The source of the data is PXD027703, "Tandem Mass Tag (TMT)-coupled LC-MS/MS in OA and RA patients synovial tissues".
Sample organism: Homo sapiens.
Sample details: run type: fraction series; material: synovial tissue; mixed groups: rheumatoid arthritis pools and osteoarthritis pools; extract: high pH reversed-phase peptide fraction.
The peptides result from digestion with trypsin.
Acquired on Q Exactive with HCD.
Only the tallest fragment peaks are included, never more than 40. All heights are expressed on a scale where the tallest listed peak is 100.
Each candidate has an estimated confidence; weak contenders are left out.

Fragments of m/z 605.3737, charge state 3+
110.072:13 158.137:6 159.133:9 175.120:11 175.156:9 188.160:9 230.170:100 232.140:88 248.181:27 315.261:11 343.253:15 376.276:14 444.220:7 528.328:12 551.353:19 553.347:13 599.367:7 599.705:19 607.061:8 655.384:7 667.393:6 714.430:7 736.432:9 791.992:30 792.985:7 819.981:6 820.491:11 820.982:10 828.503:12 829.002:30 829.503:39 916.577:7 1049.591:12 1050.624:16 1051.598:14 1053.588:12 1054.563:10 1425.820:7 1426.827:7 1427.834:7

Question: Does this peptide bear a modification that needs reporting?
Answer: Modified: yes (a TMT 6/10/11-plex tag on the N-terminus, a TMT 6/10/11-plex tag on K4, a TMT 6/10/11-plex tag on K6 and deamidation on N8).

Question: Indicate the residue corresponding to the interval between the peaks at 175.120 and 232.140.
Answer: Observed 57.020, residue mass 57.021, matched to glycine (G).

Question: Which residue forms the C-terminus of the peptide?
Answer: Arginine, R.

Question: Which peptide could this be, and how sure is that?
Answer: [+229.1629]-LSEK[+229.1629]PK[+229.1629]PN[+0.9840]GR, 98%

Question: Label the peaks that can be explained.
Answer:
175.120	y1
230.170	tag ion
232.140	y2
315.261	a1
343.253	b1
444.220	y4
599.367	precursor-H2O(3+)
599.705	precursor-NH3(3+)
667.393	internal-PK[+229.1629]PN[+0.9840]
736.432	y9(2+)
791.992	b8(2+)
820.491	b9(2+)
916.577	b4

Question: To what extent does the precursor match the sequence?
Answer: Theoretical m/z 605.3749; mass error -2.1 ppm.

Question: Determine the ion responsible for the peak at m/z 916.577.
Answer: Identity of m/z 916.577: b4 - the first 4 residues (LSEK), charge 1+.

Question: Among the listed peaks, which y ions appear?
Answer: y1, y2, y4 and y9.